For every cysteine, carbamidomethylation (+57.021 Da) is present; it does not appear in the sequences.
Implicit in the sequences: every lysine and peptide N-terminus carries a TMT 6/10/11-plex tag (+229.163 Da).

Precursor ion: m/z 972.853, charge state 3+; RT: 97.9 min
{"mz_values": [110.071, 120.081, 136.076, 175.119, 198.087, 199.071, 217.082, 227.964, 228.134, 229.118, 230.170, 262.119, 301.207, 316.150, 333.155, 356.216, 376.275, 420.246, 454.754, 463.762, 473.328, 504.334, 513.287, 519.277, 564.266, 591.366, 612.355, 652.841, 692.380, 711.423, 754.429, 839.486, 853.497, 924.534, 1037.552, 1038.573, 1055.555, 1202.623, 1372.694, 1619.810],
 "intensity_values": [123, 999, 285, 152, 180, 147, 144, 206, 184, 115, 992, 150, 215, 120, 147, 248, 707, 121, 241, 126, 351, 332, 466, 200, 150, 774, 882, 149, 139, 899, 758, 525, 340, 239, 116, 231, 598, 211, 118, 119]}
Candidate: APDVVQSEFTSLDLFNAVYSQK [99%]
PTMs: only the fixed ones | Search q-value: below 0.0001 | Protein match: Large ribosomal subunit protein mL41 (mRpL41, Q7JZM8) | Observed mass: 2915.537 Da | Residues whose order the peaks leave open: P2-D3, S7-E8, T10-F15
Peaks accounted for: 376.275 [y1+], 504.334 [y2+], 591.366 [y3+], 754.429 [y4+], 853.497 [y5+], 924.534 [y6+], 1038.573 [y7+], 301.207 [b1+], 513.287 [b3+], 612.355 [b4+], 711.423 [b5+], 839.486 [b6+], 1055.555 [b8+], 1202.623 [b9+], 1037.552 [b8-H2O+], 1372.694 [b11-H2O+], 199.071 [internal-SE-H2O], 217.082 [internal-SE], 228.134 [internal-VQ], 229.118 [internal-LD], 262.119 [internal-FN], 316.150 [internal-SLD], 333.155 [internal-FNA], 120.081 [Imm-F], 136.076 [Imm-Y], 230.170 [intact tag]

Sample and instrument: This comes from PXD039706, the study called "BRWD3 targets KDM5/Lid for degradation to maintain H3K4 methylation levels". Taxonomy: Drosophila melanogaster. Experimental condition: material: embryos; time: 18-24 h after egg laying; extract: anti-HA immunoprecipitation; mixed conditions: BRWD3-HA IP and Oregon-R control IP, 3 replicates each. Proteolysis: trypsin. Fragment spectra were generated by HCD and measured on Orbitrap Fusion.